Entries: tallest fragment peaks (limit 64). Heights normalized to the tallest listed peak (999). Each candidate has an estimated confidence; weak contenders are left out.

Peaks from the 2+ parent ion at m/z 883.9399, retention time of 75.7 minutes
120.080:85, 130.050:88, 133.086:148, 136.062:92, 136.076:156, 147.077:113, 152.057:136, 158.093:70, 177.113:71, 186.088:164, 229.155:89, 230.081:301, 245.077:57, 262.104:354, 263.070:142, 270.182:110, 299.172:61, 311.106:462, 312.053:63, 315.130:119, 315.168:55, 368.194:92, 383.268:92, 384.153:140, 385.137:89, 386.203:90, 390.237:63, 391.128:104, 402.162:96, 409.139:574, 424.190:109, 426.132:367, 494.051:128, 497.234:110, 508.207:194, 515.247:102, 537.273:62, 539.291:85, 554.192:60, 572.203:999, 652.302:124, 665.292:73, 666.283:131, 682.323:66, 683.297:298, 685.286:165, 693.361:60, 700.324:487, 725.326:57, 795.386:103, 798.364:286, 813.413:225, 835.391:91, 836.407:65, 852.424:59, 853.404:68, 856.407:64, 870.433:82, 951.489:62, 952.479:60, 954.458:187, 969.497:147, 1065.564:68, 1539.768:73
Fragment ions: 147.08: y1; 262.10: y2; 409.14: y3; 572.20: y4; 685.29: y5; 798.36: y6; 954.46: y8; 186.09: b2; 315.13: b3; 402.16: b4; 515.25: b5; 700.32: b7; 813.41: b8; 870.43: b9; 969.50: b10; 130.05: y1-NH3; 245.08: y2-NH3; 391.13: y3-H2O; 508.21: y4-CH4SO; 554.19: y4-H2O; 384.15: b4-H2O; 385.14: b4-NH3; 497.23: b5-H2O; 682.32: b7-H2O; 683.30: b7-NH3; 852.42: b9-H2O; 853.40: b9-NH3; 951.49: b10-H2O; 952.48: b10-NH3; 1065.56: b11-NH3; 158.09: a2; 263.07: int. M[+15.9949]D; 270.18: int. IGV; 299.17: int. LNA; 311.11: int. YM[+15.9949]; 315.17: int. SLN; 383.27: int. IGVL; 386.20: int. SLNA; 390.24: int. LIY; 424.19: int. IYM[+15.9949]; 426.13: int. YM[+15.9949]D; 537.27: int. LIYM[+15.9949]; 136.08: immonium Y
Assignment: NAESLNAIGVLIYM[+15.9949]DQ, firm
Mods: oxidation on M14; Monoisotopic mass: 1765.8557 Da; Mass error: +5.4 ppm; Intensity explained: 78%; Source protein: Transferrin receptor protein 1 (TFRC, P02786); Stretches of unproven order: N1-A2, N6-A7

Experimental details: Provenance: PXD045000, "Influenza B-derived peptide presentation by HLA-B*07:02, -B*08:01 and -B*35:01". The sample is from Homo sapiens. Conditions of this sample: strain: C1R.B*35:01; material: B-lymphoblastoid cells; genotype: transfected with HLA-B*35:01; treatment: uninfected; extract: HLA class I peptides immunopurified with W6/32 antibody; fraction: pool 1. The spectra come from peptides that were not subjected to protease digestion. Acquisition was done on Q Exactive.